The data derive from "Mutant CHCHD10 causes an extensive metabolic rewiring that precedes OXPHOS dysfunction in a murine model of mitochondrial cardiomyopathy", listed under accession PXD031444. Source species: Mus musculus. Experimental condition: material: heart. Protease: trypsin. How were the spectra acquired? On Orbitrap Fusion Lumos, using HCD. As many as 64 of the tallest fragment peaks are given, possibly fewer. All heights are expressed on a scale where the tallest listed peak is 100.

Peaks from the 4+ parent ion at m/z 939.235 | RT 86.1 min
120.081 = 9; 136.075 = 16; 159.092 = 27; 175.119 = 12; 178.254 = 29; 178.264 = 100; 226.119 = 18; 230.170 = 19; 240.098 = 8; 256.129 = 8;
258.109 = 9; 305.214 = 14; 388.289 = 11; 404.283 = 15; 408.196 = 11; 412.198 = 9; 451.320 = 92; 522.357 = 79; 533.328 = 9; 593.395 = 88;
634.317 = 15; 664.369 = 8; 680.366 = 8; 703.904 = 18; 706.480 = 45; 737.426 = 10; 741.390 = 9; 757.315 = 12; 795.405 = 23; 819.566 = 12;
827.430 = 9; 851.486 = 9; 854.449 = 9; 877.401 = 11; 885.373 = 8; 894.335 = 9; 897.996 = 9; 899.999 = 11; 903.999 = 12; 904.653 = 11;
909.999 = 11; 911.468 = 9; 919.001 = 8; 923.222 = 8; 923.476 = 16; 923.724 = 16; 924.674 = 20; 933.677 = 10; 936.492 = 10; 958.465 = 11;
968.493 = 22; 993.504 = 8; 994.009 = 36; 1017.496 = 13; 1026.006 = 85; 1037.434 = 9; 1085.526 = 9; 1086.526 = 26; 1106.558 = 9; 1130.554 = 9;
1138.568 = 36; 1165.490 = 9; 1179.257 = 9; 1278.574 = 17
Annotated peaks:
- y1, 451.320
- y2, 522.357
- y3, 593.395
- y4, 706.480
- y5, 819.566
- b1, 404.283
- b2, 533.328
- b3, 680.366
- b4, 827.430
- b6^2, 703.904
- b9^2, 854.449
- b10^2, 911.468
- b11^2, 968.493
- b12^2, 1026.006
- b14^2, 1138.568
- b12-NH3^2, 1017.496
- PQ internal, 226.119
- EQ-H2O internal, 240.098
- EQ internal, 258.109
- PQW internal, 412.198
- PQWSEE internal, 757.315
- imm F, 120.081
- imm W, 159.092
- tag ion, 305.214
Sequence: [TMTpro]-VEM[Oxidation]FFK[TMTpro]DDANNDPQWSEEQLIAAK[TMTpro]
Probability: 99%
Modifications: a TMTpro tag on the N-terminus, oxidation on M3, a TMTpro tag on K6 and a TMTpro tag on K24; Intensity explained: 52%; Bond coverage: 15 of 23; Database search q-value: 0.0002; Protein: Bifunctional phosphoribosylaminoimidazole carboxylase/phosphoribosylaminoimidazole succinocarboxamide synthetase (Paics, Q9DCL9); Residues: 126-149; Protein's organism: Mus musculus; Neutral mass: 3752.911 Da; Order not shown by the fragments: F5-K6, D7-A9, P13-Q14, W15-Q19